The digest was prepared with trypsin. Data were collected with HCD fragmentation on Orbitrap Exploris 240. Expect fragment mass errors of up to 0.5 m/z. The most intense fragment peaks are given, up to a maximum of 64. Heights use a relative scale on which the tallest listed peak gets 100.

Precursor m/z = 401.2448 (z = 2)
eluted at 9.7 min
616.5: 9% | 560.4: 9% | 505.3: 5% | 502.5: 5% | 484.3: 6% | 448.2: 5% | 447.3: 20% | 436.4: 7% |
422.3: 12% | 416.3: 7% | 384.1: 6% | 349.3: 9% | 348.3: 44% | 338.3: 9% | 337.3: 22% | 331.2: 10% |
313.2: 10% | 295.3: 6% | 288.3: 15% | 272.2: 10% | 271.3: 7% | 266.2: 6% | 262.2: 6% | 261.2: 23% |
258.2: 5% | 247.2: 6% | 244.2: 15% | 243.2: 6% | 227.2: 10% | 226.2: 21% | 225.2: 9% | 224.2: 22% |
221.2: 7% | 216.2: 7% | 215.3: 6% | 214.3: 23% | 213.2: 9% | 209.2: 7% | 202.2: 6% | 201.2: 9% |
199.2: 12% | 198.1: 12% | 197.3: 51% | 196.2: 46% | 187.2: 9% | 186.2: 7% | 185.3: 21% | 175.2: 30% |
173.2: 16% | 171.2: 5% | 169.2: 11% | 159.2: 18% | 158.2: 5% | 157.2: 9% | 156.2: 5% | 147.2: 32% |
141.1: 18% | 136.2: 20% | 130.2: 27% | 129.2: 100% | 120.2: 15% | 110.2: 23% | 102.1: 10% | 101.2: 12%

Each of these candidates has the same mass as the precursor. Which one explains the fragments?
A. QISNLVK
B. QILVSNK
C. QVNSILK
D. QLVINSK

QILVSNK, labeled B.

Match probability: 0.99
Annotation:
129.2: y1-H2O
348.3: y3
147.2: y1
261.2: y2
214.3: a2
224.2: b2-H2O or y4²⁺
337.3: b3-H2O or y6²⁺
447.3: y4
244.2: y2-NH3
101.2: a1
331.2: y3-NH3
560.4: y5
436.4: b4-H2O
243.2: y2-H2O
448.2: y4 iso1